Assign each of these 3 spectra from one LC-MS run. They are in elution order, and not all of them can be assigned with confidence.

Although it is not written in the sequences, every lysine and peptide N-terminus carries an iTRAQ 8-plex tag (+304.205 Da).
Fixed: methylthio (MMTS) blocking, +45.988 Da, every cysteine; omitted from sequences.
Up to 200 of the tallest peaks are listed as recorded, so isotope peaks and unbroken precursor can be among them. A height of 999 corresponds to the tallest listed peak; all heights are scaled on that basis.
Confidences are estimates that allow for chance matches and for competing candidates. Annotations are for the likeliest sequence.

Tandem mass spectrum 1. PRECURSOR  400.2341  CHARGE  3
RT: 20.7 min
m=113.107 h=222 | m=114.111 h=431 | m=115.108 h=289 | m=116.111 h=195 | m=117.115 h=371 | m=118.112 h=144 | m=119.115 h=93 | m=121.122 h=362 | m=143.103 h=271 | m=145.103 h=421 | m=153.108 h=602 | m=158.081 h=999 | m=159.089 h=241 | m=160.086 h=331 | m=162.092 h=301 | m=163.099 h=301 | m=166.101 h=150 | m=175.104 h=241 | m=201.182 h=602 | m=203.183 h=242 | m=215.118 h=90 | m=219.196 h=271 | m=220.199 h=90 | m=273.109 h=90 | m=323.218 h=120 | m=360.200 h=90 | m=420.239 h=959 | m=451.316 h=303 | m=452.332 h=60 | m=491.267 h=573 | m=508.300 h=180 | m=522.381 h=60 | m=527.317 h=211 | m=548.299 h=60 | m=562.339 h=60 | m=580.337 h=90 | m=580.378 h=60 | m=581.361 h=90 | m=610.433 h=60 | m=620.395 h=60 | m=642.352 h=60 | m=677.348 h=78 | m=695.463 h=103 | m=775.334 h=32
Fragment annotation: none made
Ranked matches: none found

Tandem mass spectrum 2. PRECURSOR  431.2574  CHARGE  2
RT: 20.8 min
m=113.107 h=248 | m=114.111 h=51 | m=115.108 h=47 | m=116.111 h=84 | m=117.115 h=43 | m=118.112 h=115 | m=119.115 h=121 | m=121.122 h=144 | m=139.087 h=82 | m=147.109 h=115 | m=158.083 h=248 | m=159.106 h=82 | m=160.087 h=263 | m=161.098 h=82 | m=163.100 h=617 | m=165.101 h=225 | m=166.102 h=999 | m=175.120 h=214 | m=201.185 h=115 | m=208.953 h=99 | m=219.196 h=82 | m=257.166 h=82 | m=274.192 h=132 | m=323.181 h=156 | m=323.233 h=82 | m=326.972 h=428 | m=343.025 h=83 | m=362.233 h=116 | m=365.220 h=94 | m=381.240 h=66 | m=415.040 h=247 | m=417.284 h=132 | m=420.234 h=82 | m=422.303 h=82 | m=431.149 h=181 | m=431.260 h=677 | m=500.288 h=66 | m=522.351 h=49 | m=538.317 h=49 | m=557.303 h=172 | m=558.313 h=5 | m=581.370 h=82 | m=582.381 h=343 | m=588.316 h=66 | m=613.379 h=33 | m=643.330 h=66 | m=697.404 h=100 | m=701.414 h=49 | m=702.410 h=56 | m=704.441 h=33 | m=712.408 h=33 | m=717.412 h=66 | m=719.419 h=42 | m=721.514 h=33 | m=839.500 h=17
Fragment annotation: none made
Ranked matches: no reliable match

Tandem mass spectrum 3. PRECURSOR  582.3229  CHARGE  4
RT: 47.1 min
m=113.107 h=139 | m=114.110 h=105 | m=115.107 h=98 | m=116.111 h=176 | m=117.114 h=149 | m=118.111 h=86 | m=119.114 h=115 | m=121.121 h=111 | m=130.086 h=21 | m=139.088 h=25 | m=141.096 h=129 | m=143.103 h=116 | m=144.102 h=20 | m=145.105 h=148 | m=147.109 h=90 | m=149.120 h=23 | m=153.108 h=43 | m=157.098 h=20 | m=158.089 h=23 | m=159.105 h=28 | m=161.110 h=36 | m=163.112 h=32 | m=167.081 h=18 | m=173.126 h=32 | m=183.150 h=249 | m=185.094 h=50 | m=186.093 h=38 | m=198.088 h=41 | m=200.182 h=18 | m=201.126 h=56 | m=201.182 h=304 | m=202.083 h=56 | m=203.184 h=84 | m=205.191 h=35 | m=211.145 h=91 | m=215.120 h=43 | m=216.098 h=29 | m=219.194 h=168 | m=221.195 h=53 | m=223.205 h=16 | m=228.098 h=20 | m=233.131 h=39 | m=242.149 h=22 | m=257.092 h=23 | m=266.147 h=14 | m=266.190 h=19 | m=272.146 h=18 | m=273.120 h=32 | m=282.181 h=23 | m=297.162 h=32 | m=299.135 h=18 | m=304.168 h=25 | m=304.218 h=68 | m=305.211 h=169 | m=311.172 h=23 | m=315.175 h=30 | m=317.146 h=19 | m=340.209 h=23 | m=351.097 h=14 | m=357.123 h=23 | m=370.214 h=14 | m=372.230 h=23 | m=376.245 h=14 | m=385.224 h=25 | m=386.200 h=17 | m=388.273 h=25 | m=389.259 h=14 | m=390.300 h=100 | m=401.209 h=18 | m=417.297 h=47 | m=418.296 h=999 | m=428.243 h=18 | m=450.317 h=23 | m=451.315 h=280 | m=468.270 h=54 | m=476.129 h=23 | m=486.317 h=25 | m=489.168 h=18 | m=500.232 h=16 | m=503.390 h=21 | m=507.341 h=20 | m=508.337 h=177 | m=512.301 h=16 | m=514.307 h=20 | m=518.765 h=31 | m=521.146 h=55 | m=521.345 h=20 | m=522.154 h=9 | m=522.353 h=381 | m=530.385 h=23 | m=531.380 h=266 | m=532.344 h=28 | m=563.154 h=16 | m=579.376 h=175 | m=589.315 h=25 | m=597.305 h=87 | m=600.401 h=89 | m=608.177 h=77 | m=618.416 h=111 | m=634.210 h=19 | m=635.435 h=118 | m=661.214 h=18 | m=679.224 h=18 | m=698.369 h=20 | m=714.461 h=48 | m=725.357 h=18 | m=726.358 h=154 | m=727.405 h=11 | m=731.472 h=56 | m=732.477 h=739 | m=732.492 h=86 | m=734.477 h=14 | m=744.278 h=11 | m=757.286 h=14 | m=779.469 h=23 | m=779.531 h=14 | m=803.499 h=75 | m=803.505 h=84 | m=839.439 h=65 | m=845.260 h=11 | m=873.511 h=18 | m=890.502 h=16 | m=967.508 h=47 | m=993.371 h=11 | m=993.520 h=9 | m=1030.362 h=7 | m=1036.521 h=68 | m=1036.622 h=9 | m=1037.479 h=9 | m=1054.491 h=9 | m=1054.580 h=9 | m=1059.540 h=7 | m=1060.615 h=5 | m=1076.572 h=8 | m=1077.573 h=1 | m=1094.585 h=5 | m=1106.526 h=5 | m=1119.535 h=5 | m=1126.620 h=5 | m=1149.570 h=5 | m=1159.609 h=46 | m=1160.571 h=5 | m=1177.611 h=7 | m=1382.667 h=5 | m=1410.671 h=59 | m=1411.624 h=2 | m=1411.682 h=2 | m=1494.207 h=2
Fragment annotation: none made
Ranked matches: no confident match

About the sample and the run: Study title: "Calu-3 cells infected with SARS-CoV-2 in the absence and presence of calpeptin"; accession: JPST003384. The sample was taken from Homo sapiens. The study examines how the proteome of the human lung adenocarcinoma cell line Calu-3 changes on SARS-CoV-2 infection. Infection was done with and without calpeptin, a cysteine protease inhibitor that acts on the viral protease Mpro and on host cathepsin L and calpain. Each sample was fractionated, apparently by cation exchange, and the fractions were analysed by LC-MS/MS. Conditions of this sample: strain: Calu-3; material: cells. Proteolytic enzyme: trypsin. Acquisition instrument: TripleTOF 5600.